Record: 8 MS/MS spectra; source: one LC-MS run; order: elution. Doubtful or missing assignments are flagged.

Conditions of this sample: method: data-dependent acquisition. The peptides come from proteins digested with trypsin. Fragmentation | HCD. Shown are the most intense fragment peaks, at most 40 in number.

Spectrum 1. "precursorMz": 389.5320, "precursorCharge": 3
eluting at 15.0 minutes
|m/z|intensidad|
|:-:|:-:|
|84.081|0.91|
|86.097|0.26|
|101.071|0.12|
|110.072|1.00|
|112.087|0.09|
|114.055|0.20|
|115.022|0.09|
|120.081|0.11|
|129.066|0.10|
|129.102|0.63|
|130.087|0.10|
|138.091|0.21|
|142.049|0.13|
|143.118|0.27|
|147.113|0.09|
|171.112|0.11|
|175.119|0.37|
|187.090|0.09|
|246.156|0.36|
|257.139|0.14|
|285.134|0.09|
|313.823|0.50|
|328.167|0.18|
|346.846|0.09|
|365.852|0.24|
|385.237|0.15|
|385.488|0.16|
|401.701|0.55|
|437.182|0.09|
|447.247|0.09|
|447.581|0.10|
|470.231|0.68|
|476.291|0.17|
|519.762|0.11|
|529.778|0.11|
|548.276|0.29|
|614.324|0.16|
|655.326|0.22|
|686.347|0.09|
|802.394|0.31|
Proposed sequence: AGVHFGH[Carbamidomethyl]QTR
Posterior probability: 70%
Other possibilities: something else (prob. 30%)
Peak identities: 110.072 imm. H, 470.231 y7²⁺, 401.701 y6²⁺, 313.823 y7³⁺, 175.119 y1, 802.394 y6, 548.276 y9²⁺, 365.852 y9³⁺, 655.326 y5, 328.167 y5²⁺, 257.139 int HF-CO, 101.071 a2, 120.081 imm. F, 519.762 y8²⁺, 129.066 b2, 112.087 imm. R-NH3, 346.846 y8³⁺, 285.134 int HF

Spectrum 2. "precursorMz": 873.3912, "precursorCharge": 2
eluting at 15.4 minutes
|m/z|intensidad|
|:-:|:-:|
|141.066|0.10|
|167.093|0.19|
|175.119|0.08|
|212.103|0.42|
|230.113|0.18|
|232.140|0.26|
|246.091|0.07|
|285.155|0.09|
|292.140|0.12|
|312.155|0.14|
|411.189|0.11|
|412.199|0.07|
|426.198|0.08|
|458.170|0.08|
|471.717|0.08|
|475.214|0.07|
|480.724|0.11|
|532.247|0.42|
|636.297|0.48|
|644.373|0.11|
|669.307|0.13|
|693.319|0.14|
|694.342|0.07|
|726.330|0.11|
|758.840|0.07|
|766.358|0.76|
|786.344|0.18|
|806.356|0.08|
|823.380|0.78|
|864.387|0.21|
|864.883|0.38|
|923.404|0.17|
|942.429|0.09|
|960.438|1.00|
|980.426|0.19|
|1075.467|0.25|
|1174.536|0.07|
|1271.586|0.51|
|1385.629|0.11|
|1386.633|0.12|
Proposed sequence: GTAMNPVDHPH[Carbamidomethyl]GGGEGR
Posterior probability: 45%
Other possibilities: GTAMNPVDH[Carbamidomethyl]PHGGGEGR (prob. 20%); something else (prob. 35%)
Peak identities (first sequence): 960.438 y9, 823.380 y8, 1271.586 y12, 636.297 y12²⁺, 532.247 y6, 212.103 b3-H2O, 864.883 prec-NH3²⁺, 232.140 y2, 1075.467 y10, 864.387 prec-H2O²⁺, 230.113 b3, 786.344 b8, 923.404 b9, 312.155 int PVD, 693.319 y13²⁺, 292.140 int PH[Carbamidomethyl], 1386.633 y13 13C, 726.330 y7, 480.724 y9²⁺, 1385.629 y13, 141.066 b2-H2O, 942.429 y9-H2O, 458.170 b5-NH3, 175.119 y1, 426.198 int NPVD, 471.717 y9-H2O²⁺, 806.356 y8-NH3, 246.091 int MN, 758.840 y14²⁺, 1174.536 y11

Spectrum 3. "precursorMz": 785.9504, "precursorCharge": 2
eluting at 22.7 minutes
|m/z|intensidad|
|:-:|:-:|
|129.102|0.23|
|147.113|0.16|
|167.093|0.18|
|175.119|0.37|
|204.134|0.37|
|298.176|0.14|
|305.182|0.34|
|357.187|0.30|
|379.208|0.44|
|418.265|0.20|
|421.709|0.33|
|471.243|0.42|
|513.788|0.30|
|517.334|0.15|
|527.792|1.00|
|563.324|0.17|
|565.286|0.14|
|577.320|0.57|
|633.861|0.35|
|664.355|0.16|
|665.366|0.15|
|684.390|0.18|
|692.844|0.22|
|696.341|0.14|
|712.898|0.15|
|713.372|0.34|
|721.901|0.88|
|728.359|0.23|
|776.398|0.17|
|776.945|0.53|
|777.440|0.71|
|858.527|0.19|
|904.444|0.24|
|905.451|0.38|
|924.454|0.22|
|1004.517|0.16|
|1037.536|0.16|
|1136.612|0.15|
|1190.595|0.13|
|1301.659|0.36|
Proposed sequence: IRRD[Carbamidomethyl]DEVIVLTGK
Posterior probability: 25%
Other possibilities: IRRDD[Carbamidomethyl]EVIVLTGK (prob. 25%); [Carbamidomethyl]-IRRDDEVIVLTGK (prob. 10%); something else (prob. 40%)
Peak identities (first sequence): 777.440 prec-NH3²⁺, 577.320 b9²⁺, 776.945 prec-H2O²⁺, 471.243 b7²⁺, 204.134 y2, 633.861 b10²⁺, 713.372 b5, 305.182 y3, 421.709 b6²⁺, 129.102 y1-H2O, 924.454 b7-NH3, 418.265 y4, 858.527 y8, 684.390 b11²⁺, 147.113 y1, 1037.536 b8-NH3, 1136.612 b9-NH3, 712.898 b12²⁺, 517.334 y5, 696.341 b5-NH3

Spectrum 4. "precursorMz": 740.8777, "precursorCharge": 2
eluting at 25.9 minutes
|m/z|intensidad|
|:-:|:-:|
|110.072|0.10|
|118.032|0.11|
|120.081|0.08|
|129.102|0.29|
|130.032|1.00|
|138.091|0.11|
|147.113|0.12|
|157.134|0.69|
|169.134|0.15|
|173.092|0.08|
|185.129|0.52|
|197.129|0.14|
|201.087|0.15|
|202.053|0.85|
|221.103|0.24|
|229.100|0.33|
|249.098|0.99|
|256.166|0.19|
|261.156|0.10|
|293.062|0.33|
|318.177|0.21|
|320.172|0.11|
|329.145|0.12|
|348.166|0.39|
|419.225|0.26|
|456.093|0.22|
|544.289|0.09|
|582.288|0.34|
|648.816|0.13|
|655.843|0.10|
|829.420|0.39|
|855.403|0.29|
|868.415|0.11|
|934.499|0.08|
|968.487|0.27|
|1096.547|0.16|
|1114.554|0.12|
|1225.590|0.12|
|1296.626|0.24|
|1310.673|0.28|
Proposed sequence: AGLEAALESH[Carbamidomethyl]AQAR
Posterior probability: 20%
Other possibilities: ALGEAALE[Carbamidomethyl]SHAQAR (prob. 15%); something else (prob. 65%)
Peak identities (first sequence): 855.403 y7, 968.487 y8, 110.072 imm. H

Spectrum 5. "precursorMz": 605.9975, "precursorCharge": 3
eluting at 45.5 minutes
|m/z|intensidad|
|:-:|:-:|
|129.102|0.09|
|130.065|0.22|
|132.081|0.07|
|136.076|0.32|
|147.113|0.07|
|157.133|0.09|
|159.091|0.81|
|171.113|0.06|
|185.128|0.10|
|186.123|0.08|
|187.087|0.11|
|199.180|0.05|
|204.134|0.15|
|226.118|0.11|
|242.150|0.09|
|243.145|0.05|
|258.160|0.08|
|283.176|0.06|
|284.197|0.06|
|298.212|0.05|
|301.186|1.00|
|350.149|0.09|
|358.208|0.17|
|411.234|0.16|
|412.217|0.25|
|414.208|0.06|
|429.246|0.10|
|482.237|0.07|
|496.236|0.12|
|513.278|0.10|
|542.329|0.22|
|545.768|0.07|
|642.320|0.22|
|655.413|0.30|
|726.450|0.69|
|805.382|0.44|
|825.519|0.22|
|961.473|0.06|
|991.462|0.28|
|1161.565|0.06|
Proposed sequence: [Carbamidomethyl]-GKGNVEYWVALIQPGK
Posterior probability: 35%
Other possibilities: GK[Carbamidomethyl]GNVEYWVALIQPGK (prob. 35%); something else (prob. 30%)
Peak identities (first sequence): 301.186 y3, 159.091 imm. W, 726.450 y7, 805.382 b7, 136.076 imm. Y, 655.413 y6, 991.462 b8, 412.217 y4-NH3, 542.329 y5, 642.320 b6, 825.519 y8, 411.234 y4-H2O, 204.134 y2, 496.236 b8²⁺, 226.118 b2-NH3, 429.246 y4, 185.128 int AL, 513.278 b5, 350.149 int YW, 129.102 y1-H2O, 242.150 int IQ, 157.133 int AL-CO, 186.123 y2-H2O, 147.113 y1, 545.768 b9²⁺, 1161.565 b10, 414.208 b4, 171.113 int VA, 284.197 int VAL, 283.176 y3-H2O, 243.145 b2, 298.212 int ALI

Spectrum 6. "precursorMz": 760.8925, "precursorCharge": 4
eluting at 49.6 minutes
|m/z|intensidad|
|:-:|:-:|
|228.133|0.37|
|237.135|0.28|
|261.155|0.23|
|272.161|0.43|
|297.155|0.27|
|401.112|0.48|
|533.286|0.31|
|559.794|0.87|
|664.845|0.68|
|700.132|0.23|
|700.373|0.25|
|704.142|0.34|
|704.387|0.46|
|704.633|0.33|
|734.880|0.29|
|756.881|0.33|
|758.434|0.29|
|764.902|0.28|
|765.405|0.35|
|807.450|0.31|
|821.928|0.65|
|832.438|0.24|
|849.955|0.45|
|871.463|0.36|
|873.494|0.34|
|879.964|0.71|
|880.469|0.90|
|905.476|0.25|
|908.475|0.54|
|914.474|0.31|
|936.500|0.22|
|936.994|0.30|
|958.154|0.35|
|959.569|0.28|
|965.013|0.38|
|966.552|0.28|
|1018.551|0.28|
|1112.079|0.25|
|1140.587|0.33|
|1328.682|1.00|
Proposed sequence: LTNGFEVTSYIGGEGHNLQEH[Carbamidomethyl]SVILIR
Posterior probability: 10%
Other possibilities: LTNGFEVTSYIGGEGH[Carbamidomethyl]NLQEHSVILIR (prob. 10%); LTNGFEVTSYIGGE[Carbamidomethyl]GHNLQEHSVILIR (prob. 10%); something else (prob. 70%)
Peak identities (first sequence): 880.469 y15²⁺ 13C, 879.964 y15²⁺, 908.475 y16²⁺, 965.013 y17²⁺, 1140.587 y20²⁺

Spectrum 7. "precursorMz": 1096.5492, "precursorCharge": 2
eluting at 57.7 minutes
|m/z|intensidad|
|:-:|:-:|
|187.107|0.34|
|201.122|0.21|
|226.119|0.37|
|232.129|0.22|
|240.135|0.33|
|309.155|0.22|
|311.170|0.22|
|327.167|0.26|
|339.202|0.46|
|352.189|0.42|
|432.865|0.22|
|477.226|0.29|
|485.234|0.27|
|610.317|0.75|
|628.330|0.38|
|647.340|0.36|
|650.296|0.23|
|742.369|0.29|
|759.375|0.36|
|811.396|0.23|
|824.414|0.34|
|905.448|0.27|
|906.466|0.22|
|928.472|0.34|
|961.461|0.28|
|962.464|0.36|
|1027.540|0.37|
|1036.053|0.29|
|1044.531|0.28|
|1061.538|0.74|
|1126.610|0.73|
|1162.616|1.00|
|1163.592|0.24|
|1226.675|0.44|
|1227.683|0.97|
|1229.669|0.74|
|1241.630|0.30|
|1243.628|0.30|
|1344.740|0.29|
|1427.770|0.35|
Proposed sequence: [Carbamidomethyl]-VSISTTMGAGVAVDQAGLSASVN
Posterior probability: 40%
Other possibilities: something else (prob. 60%)
Peak identities: 1061.538 b11, 339.202 b3-H2O, 628.330 b6-H2O, 226.119 b2-H2O, 962.464 b10, 759.375 b7-H2O, 647.340 y7, 477.226 y5, 961.461 y10, 905.448 b9, 232.129 y2

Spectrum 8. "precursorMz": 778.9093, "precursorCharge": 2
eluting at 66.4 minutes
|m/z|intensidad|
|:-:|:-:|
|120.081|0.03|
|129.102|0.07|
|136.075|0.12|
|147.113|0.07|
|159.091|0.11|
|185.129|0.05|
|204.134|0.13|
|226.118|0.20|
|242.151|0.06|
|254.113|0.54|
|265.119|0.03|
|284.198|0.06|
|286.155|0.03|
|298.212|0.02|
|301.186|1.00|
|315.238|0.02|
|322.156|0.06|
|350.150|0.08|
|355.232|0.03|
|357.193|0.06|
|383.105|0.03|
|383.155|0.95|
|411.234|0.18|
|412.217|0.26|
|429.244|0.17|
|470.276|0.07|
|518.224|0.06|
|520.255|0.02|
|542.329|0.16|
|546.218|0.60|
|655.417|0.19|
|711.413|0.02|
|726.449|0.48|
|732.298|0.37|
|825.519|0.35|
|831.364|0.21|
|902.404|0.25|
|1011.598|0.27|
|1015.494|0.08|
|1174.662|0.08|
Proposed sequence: GN[Ammonia-loss]VEYWVALIQPGK
Posterior probability: 70%
Other possibilities: something else (prob. 30%)
Peak identities: 301.186 y3, 383.155 b4, 546.218 b5, 254.113 b3, 726.449 y7, 732.298 b6, 825.519 y8, 1011.598 y9, 412.217 y4-NH3, 902.404 b8, 831.364 b7, 226.118 a3, 655.417 y6, 411.234 y4-H2O, 429.244 y4, 542.329 y5, 204.134 y2, 136.075 imm. Y, 159.091 imm. W, 1015.494 b9, 1174.662 y10, 350.150 int YW, 147.113 y1, 470.276 int WVAL, 129.102 y1-H2O, 357.193 int WVA, 284.198 int VAL, 242.151 int IQ, 322.156 int YW-CO, 518.224 a5, 185.129 int AL, 286.155 int WV, 355.232 int LIQ, 520.255 int YWVA, 298.212 int ALI